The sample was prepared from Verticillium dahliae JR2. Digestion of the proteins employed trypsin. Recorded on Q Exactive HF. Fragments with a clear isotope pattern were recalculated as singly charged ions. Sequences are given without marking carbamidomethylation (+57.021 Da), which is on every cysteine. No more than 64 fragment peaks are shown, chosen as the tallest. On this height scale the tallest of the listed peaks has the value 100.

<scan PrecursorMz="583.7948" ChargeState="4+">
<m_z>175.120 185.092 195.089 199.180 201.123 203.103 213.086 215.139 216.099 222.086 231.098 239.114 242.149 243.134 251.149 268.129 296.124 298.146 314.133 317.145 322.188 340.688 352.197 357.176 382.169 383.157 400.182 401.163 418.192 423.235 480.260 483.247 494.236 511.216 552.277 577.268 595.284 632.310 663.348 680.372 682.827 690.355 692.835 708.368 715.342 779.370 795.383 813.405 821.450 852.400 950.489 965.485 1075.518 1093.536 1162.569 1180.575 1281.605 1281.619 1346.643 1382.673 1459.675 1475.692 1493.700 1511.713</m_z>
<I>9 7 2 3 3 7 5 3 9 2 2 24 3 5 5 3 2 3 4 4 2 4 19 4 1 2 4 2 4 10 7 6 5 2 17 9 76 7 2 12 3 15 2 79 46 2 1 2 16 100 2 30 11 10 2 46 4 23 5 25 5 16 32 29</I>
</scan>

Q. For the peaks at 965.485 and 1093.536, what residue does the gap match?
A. Here the gap is 128.051, a match for glutamine (Q) with its residue mass of 128.059.

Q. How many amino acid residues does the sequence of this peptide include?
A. It contains 19 residues.

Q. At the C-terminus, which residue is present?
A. R, that is, arginine.

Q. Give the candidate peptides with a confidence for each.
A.
#1 THLQDLIETTSQIHYETFR, probability 99%

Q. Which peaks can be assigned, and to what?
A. 852.400 is y6; 708.368 is b6; 595.284 is b5; 1180.575 is y9; 715.342 is y5; 1493.700 is y12-H2O; 965.485 is y7; 1511.713 is y12; 1382.673 is y11; 239.114 is b2; 1281.619 is y10; 352.197 is b3; 552.277 is y4; 821.450 is b7; 690.355 is b6-H2O; 680.372 is a6; 1093.536 is y8; 423.235 is y3; 577.268 is b5-H2O; 175.120 is y1; 216.099 is internal SQ; 480.260 is b4; 185.092 is internal TT-H2O; 632.310 is y10-H2O++; 203.103 is internal TT; 483.247 is y7++; 494.236 is internal HLQD; 243.134 is internal IE; 213.086 is internal ET-H2O; 251.149 is internal HL; 418.192 is y6-NH3++; 357.176 is internal LQD; 317.145 is internal TSQ; 215.139 is internal IE-CO; 268.129 is y4-NH3++; 242.149 is internal LQ; 298.146 is b5++; 1162.569 is y9-H2O; 950.489 is b8; 322.188 is y2; 231.098 is internal ET

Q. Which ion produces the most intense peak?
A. The peak at m/z 852.400 is the ion y6, which here means the last 6 residues (HYETFR), charge 1+.

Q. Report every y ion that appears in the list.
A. y1, y2, y3, y4, y5, y6, y7, y8, y9, y10, y11 and y12.

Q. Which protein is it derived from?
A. Septin-type G domain-containing protein (VDGE_07169, A0A444SAZ5), residues 280 to 298; it is shared, with other genes numbering 1.